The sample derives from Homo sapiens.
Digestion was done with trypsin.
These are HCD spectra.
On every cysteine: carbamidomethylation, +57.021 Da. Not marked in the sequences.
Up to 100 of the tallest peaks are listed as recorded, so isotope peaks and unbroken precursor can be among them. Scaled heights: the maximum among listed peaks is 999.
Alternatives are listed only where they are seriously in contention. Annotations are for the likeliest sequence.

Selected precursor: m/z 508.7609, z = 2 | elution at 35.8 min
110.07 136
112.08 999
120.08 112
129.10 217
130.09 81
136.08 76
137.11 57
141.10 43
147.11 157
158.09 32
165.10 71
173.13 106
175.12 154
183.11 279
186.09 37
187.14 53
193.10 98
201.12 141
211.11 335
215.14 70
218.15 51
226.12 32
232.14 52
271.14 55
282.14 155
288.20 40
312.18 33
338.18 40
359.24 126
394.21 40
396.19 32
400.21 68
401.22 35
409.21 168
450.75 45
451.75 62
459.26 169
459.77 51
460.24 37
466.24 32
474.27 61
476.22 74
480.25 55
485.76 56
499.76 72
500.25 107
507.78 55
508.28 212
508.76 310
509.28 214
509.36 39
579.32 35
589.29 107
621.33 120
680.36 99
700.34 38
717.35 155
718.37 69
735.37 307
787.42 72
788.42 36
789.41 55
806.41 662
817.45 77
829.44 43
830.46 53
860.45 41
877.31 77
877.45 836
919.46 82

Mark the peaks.
175.12 [y(1)], 288.20 [y(2)], 359.24 [y(3)], 474.27 [y(4)], 621.33 [y(5)], 735.37 [y(6)], 806.41 [y(7)], 877.45 [y(8)], 211.11 [b(2)], 282.14 [b(3)], 396.19 [b(4)], 158.09 [y(1)-NH3], 193.10 [b(2)-H2O], 112.08 [a(1)], 183.11 [a(2)], 499.76 [parent-H2O++], 500.25 [parent-NH3++], 508.76 [parent++], 186.09 [internal AN], 120.08 [imm F]

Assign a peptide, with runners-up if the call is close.
(+42.01)-PAANFDAIR
Estimated probability: 99%
Also possible: none

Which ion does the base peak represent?
mz=112.08; ion=a(1); description=the first residue (P), charge 1+, minus CO

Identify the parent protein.
Annexin A7 (ANXA7, P20073), residues 181 to 189.